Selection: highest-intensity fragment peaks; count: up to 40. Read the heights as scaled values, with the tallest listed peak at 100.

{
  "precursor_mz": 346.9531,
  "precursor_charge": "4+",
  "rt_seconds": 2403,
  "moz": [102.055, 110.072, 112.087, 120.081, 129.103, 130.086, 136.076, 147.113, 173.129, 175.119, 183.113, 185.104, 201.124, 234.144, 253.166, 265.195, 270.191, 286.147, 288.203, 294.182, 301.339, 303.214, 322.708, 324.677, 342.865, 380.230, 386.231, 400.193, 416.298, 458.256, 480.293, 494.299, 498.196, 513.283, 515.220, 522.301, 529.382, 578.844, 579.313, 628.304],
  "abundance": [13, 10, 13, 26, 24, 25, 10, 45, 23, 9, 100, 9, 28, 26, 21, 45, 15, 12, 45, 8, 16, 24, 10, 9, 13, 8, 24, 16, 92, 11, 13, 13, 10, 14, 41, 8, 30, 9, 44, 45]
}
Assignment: EVLRENDLLRK - 0.99
Calculated mass: 1383.7834 Da; Share of listed intensity explained: 48%; Source protein: ELKS/Rab6-interacting/CAST family member 1 (Erc1, Q99MI1)
Identified fragments:
102.055  a1
112.087  immonium R-NH3
129.103  y1-H2O
130.086  y1-NH3
147.113  y1
201.124  a2
265.195  y4^2
303.214  y2
322.708  y5^2
386.231  y9^3
400.193  REN internal
416.298  y3
480.293  b4-H2O
515.220  REND internal
522.301  y8^2
529.382  y4
578.844  y9^2

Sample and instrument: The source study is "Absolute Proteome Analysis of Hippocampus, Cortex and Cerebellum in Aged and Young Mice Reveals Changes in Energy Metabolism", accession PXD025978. This sample is of Mus musculus origin. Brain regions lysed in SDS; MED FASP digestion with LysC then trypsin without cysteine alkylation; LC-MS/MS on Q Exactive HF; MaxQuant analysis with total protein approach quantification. Experimental condition: strain: C57BL/10J; extract: SDS lysate, MED FASP LysC and trypsin digest. The protease here was trypsin. Precursors were fragmented using HCD; instrument: Q Exactive HF.